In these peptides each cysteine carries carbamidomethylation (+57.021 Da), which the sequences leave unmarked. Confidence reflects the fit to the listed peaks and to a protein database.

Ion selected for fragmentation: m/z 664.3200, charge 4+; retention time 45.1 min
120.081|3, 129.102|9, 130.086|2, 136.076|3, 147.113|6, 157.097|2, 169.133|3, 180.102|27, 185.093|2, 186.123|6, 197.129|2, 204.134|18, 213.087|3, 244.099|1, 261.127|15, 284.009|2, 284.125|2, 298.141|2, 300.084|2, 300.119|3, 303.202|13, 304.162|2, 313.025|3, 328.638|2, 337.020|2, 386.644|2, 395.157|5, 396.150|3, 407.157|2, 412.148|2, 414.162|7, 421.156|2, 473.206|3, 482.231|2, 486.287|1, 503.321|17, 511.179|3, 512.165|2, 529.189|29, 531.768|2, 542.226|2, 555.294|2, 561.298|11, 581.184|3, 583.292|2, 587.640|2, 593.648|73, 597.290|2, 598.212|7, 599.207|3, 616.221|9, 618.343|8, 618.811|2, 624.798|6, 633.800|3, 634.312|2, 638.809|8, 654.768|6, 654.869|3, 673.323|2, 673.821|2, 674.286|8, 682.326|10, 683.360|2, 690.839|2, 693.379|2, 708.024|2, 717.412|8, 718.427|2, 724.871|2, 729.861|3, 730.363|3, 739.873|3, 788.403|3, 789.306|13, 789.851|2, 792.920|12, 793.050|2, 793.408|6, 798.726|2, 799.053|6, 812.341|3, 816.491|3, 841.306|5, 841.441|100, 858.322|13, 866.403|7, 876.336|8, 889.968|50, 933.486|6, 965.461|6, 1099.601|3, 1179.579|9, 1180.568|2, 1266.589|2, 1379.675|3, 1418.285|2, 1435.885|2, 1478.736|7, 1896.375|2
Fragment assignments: y1 = 147.113 | y2 = 204.134 | y3 = 303.202 | y5 = 503.321 | y6 = 618.343 | y7 = 717.412 | y8 = 816.491 | y11 = 1099.601 | y15^2+ = 792.920 | y16^2+ = 841.441 | y16^3+ = 561.298 | y17^2+ = 889.968 | y17^3+ = 593.648 | y18^2+ = 933.486 | y23^3+ = 798.726 | b2 = 261.127 | b4 = 473.206 | b6 = 674.286 | b7 = 789.306 | b8 = 876.336 | y1-18 = 129.102 | y1-17 = 130.086 | y2-18 = 186.123 | y5-17 = 486.287 | b2-64 = 197.129 | b5-18 = 542.226 | b8-64 = 812.341 | b8-18 = 858.322 | int(VG) = 157.097 | int(SP) = 185.093 | int(PD) = 213.087 | int(EPG) = 284.125 | int(PAE) = 298.141 | int(PDS) = 300.119 | int(PDSN) = 414.162 | int(PDSND) = 529.189 | int(PGEVVD) = 597.290 | int(PDSNDS) = 616.221 | y23^3+ isotope = 799.053
Shortlist:
  IM[+15.9949]PDSNDSPPAEREPGEVVDSLVGK - 99%
Molecular formula: C111H180N30O43S
Intensity explained: 69%
Bond coverage: 15 of 24
Source protein: Spindlin-1 (SPIN1, Q9Y657)
Residues: 192-216
Protein's organism: Homo sapiens
Measured neutral mass: 2653.251 Da

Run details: Sample organism: Homo sapiens. The proteins had been digested by trypsin. Which fragmentation method? HCD.